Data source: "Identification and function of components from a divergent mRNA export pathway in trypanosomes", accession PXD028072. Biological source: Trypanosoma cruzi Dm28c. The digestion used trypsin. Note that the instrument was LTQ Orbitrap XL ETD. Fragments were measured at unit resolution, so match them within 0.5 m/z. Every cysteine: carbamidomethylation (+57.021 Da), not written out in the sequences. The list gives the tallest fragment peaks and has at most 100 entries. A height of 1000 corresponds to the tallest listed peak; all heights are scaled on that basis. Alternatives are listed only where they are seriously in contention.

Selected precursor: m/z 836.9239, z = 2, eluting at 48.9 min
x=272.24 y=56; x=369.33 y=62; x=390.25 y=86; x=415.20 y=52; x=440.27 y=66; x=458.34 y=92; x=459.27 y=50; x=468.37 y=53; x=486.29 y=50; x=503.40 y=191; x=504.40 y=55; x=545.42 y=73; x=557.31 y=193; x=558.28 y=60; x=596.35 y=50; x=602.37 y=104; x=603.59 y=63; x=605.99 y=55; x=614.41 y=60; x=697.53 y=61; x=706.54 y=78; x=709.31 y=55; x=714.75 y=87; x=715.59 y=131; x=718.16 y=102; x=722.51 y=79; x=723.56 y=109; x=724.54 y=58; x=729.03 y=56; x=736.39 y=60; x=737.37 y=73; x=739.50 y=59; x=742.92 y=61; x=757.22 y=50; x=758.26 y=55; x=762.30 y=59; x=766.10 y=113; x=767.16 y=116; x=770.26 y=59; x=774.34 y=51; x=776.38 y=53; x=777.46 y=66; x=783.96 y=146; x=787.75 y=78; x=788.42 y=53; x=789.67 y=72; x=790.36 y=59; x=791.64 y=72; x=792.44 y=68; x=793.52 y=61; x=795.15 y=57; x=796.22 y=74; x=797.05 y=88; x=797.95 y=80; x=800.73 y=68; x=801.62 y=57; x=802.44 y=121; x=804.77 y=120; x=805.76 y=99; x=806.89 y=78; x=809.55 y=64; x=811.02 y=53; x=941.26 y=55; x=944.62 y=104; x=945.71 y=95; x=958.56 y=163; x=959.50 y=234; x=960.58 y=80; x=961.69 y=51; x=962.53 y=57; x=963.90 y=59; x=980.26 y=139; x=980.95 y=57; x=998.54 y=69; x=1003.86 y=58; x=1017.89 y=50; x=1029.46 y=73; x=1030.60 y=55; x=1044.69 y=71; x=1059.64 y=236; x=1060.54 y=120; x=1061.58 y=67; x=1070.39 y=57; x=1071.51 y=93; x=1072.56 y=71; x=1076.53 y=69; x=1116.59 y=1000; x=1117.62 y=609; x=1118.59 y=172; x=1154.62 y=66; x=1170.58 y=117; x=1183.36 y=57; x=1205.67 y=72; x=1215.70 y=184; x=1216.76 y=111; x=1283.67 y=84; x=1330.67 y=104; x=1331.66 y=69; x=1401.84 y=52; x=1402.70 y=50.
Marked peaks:
y4	390.25
b5-18	440.27
b5	458.34
y5	503.40
y5+i	504.40
b6	557.31
b6+i	558.28
b7-18	596.35
y6	602.37
b7	614.41
y7-18	697.53
y7	715.59
y15(2+)	766.10
y9	944.62
b10	958.56
y10	1059.64
y10+i	1060.54
b11	1071.51
b11+i	1072.56
y11	1116.59
y11+i	1117.62
b12	1170.58
y12	1215.70
y12+i	1216.76
b13	1283.67
y13	1330.67
y13+i	1331.66
y14	1401.84
y14+i	1402.70
Putative peptide: AAEADVGDDNLVLTAAK
Confidence: firm
Not ruled out: none
Molecular formula: C70H117N19O28; Precursor error: +1.0 ppm; Explained intensity: 46%; Organism: Trypanosoma cruzi